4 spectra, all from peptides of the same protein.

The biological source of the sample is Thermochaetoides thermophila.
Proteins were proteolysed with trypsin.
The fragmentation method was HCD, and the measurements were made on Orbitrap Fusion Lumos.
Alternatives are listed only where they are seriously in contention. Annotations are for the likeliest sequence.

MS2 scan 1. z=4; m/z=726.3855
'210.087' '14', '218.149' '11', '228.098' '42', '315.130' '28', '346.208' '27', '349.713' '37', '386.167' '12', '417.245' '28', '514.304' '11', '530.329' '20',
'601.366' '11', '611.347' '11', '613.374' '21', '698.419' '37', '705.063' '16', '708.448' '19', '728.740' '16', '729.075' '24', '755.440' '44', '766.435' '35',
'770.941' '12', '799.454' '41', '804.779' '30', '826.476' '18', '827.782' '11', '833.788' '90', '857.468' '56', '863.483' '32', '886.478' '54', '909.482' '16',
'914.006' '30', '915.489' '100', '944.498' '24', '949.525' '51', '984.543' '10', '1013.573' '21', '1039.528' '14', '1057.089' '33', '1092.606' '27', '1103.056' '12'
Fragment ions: 218.15 = y(2), 228.10 = b(3)-H2O, 315.13 = b(4)-H2O, 346.21 = y(4), 349.71 = y(8)^2, 386.17 = b(5)-H2O, 417.25 = y(5), 530.33 = y(6), 601.37 = y(7), 698.42 = y(8), 705.06 = y(23)^3, 728.74 = y(24)^3, 729.08 = y(24)^3 M+1, 755.44 = y(9), 766.44 = y(25)^3, 770.94 = y(17)^2, 799.45 = y(18)^2, 804.78 = y(26)^3, 826.48 = y(10), 833.79 = y(27)^3, 857.47 = y(28)^3, 863.48 = y(19)^2, 886.48 = y(29)^3, 914.01 = y(20)^2, 915.49 = y(30)^3, 944.50 = y(31)^3, 949.53 = y(21)^2, 984.54 = y(12), 1013.57 = y(22)^2, 1057.09 = y(23)^2, 1092.61 = y(24)^2, 1103.06 = b(24)^2
Proposed sequence: ASSSASDLASKATQGLSRVTSAAGPALAGAAK
ID confidence: confident, 99%

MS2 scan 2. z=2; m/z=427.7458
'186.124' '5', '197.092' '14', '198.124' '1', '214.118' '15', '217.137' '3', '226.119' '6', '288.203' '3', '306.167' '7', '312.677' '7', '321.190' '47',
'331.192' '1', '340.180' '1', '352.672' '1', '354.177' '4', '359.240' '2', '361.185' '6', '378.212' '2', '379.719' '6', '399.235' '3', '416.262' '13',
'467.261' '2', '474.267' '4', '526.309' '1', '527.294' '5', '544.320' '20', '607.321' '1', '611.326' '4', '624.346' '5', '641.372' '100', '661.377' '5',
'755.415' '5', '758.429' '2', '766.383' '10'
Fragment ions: 186.12 = a(2), 197.09 = b(2)-NH3, 198.12 = int. PQ-CO, 214.12 = b(2), 226.12 = int. PQ, 288.20 = y(2), 312.68 = y(5)-NH3^2, 321.19 = y(5)^2, 354.18 = int. PQQ, 378.21 = y(6)^2, 399.24 = y(3)-NH3, 416.26 = y(3), 467.26 = int. PQQL, 526.31 = y(4)-H2O, 527.29 = y(4)-NH3, 544.32 = y(4), 624.35 = y(5)-NH3, 641.37 = y(5), 755.42 = y(6)
Proposed sequence: VNPQQLR
ID confidence: confident, 99%

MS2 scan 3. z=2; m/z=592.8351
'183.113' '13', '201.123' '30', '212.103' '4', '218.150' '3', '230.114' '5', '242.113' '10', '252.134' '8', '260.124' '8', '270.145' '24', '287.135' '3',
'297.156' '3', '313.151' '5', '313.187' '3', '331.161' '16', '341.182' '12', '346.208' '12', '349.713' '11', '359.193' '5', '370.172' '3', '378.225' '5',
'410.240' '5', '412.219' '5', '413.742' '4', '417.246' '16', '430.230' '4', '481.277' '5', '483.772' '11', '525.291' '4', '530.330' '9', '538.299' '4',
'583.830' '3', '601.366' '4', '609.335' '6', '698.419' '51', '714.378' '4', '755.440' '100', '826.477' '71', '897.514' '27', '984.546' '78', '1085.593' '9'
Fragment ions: 183.11 = b(2)-H2O, 201.12 = b(2), 212.10 = int. SAA-H2O, 218.15 = y(2), 230.11 = int. SAA, 242.11 = int. TSA-H2O, 260.12 = int. TSA, 270.15 = b(3)-H2O, 287.14 = int. SAAG, 297.16 = int. AAGP, 313.19 = int. ALAG, 331.16 = int. TSAA, 341.18 = b(4)-H2O, 346.21 = y(4), 349.71 = y(8)^2, 359.19 = b(4), 378.23 = y(9)^2, 410.24 = int. PALAG, 412.22 = b(5)-H2O, 413.74 = y(10)^2, 417.25 = y(5), 430.23 = b(5), 481.28 = int. PALAGA, 483.77 = y(12)-H2O^2, 530.33 = y(6), 583.83 = precursor-H2O^2, 601.37 = y(7), 698.42 = y(8), 755.44 = y(9), 826.48 = y(10), 897.51 = y(11), 984.55 = y(12), 1085.59 = y(13)
Proposed sequence: VTSAAGPALAGAAK
ID confidence: confident, 99%

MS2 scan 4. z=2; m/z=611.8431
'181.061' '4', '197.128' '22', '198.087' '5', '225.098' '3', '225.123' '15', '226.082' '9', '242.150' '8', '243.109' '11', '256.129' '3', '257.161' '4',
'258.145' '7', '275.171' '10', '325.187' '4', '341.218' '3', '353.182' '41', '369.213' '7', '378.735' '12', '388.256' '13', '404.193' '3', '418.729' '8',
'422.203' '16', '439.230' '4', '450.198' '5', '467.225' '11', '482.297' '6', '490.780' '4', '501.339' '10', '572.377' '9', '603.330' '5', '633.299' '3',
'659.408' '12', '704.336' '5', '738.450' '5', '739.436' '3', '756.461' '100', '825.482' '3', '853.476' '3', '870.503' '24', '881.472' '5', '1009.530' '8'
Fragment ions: 197.13 = a(2), 225.12 = b(2), 242.15 = int. LQ, 243.11 = int. QN, 256.13 = int. PSA, 257.16 = y(2)-H2O, 258.15 = y(2)-NH3, 275.17 = y(2), 325.19 = a(3), 353.18 = b(3), 369.21 = int. PSAL, 378.74 = y(7)^2, 388.26 = y(3), 439.23 = a(4), 450.20 = b(4)-NH3, 467.23 = b(4), 482.30 = int. PSALL, 490.78 = y(9)-H2O^2, 501.34 = y(4), 572.38 = y(5), 603.33 = precursor-NH3^2, 633.30 = b(6)-H2O, 659.41 = y(6), 704.34 = b(7)-H2O, 738.45 = y(7)-H2O, 739.44 = y(7)-NH3, 756.46 = y(7), 853.48 = y(8)-NH3, 870.50 = y(8)
Proposed sequence: [Gln->pyro-Glu]-QLQNPSALLQK
ID confidence: confident, 99%

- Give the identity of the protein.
  ATP synthase-like protein (CTHT_0058350, G0SCT4, Chaetomium thermophilum).

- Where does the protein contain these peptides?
  ASSSASDLASKATQGLSRVTSAAGPALAGAAK (44-75), VTSAAGPALAGAAK (62-75), QLQNPSALLQK (140-150), VNPQQLR (151-157).

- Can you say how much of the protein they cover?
  Out of 202 residues, 50; that is 25%.